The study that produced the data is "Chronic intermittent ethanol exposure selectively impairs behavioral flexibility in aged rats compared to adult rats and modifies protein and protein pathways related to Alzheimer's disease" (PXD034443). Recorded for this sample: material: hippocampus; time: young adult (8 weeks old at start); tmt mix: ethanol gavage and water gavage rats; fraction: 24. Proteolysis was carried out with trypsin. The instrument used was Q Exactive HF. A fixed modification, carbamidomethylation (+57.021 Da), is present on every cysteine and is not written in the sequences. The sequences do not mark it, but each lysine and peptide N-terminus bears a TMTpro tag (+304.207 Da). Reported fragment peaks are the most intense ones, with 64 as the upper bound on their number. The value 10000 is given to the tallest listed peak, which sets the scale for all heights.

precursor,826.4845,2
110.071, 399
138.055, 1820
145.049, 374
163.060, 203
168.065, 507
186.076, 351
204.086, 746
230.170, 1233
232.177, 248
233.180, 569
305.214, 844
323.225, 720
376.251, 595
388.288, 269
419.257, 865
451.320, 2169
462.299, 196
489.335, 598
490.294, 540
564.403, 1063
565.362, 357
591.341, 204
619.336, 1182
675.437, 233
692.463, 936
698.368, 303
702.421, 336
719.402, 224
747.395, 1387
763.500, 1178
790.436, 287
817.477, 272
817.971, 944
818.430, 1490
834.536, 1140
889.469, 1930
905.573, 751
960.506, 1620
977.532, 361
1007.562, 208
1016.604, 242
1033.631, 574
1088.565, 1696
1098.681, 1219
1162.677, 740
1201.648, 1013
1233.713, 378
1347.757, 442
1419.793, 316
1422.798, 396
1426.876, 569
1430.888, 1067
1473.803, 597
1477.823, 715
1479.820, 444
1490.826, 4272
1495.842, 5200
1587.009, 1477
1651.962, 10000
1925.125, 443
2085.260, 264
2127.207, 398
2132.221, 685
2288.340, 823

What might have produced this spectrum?
NAEQAAAQLK (secure, 99%)

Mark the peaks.
305.214 intact tag | 419.257 b1 | 451.320 y1 | 462.299 a2 | 490.294 b2 | 564.403 y2 | 591.341 a3 | 619.336 b3 | 675.437 y3-NH3 | 692.463 y3 | 719.402 a4 | 747.395 b4 | 763.500 y4 | 790.436 a5 | 817.477 p-H2O^2 | 817.971 p-NH3^2 | 818.430 b5 | 834.536 y5 | 889.469 b6 | 905.573 y6 | 960.506 b7 | 1016.604 y7-NH3 | 1033.631 y7 | 1088.565 b8 | 1162.677 y8 | 1201.648 b9 | 1233.713 y9 | 1651.962 p

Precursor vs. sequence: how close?
We calculate m/z 826.4848, so the error is -0.3 ppm.